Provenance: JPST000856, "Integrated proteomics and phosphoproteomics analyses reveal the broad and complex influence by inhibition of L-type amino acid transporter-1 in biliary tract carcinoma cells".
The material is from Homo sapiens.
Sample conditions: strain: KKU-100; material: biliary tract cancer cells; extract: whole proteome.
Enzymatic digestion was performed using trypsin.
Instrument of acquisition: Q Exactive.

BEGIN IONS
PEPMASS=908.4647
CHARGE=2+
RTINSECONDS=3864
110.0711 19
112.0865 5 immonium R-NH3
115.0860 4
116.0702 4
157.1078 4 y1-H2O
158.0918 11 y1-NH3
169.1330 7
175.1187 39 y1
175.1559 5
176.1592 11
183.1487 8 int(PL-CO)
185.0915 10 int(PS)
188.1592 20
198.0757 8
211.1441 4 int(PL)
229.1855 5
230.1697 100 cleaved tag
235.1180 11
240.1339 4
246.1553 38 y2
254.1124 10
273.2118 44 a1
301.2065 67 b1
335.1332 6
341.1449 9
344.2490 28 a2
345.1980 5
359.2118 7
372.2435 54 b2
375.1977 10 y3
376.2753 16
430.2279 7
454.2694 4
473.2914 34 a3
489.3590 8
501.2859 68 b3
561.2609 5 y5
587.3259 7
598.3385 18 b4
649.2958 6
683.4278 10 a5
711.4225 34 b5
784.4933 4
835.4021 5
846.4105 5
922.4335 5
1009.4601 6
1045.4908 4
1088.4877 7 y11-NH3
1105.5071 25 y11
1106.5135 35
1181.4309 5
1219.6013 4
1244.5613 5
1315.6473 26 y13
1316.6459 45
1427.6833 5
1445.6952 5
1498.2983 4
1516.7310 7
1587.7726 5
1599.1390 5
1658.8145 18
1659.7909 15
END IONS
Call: [+229.1629]-AAEPLPSSSVSGEEAR [very high]
Calculated mass: 1814.9213 Da
Mass error: -3.6 ppm
Explained intensity: 64%
Taxon: Homo sapiens
Neutral mass: 1814.915 Da
Peptide ends: one end was not made by the enzyme
Order not shown by the fragments: P6-S11, G12-E13